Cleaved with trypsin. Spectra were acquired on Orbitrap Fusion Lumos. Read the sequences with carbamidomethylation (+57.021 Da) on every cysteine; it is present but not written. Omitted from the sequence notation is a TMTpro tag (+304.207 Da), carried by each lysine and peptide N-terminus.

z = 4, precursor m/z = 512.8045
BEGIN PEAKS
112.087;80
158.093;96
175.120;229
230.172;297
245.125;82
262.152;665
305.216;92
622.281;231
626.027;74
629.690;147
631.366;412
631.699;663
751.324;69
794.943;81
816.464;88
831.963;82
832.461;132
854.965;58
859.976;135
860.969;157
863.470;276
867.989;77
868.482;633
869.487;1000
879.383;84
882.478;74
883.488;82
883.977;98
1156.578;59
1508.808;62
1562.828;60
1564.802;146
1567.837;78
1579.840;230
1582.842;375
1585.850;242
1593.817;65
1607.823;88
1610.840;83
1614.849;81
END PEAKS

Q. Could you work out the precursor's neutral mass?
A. Neutral mass = 4 × (m/z − 1.00728) = 2047.189 Da.

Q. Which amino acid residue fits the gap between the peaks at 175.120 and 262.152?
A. The separation is 87.032, consistent with serine (S) at residue mass 87.032.

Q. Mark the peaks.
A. {"y1 +R": 175.120, "y2 +S": 262.152, "y6": 622.281, "y7 +E": 751.324, "y8 +Q": 879.383, "y1-NH3": 158.093, "y2-NH3": 245.125, "R-NH3 immonium": 112.087, "cleaved tag": 305.216}

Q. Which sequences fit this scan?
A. KKQESSGESR
ID confidence: very strong, 99%

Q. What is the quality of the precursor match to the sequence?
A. m/z calculated: 512.8034. Resulting error: +2.2 ppm.

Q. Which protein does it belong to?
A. Eukaryotic translation initiation factor 3 subunit C (Eif3c, Q8R1B4), residues 199 to 208.

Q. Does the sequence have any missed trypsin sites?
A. Yes; the enzyme missed 2, after K1 and K2.

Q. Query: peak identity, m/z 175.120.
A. The peak at m/z 175.120 is the ion y1, which here means the last residue (R), charge 1+.